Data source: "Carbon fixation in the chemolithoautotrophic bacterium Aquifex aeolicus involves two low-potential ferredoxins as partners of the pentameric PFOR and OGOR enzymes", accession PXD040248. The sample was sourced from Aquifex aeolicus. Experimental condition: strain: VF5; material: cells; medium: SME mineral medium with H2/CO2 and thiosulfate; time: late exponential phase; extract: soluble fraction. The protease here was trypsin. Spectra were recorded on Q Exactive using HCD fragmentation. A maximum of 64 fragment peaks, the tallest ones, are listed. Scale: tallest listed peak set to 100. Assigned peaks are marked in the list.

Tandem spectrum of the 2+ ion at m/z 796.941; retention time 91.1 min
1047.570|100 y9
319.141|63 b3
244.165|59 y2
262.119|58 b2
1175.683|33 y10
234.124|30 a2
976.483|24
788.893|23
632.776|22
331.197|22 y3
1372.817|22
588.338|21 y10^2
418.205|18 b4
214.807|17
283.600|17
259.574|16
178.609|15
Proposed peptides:
* NFGVKPELIYTSPK 90%
Mods: none | Molecular formula: C75H117N17O21 | Calculated monoisotopic mass: 1591.8610 Da | Matched intensity: 72% | Bond coverage: 6 of 13 | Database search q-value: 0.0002 | Protein: Phosphohistidine phosphatase SixA (aq_1173, O67234) | Residues: 40-53 | Species: Aquifex aeolicus | Stretches of unproven order: N1-F2, P6-T11, P13-K14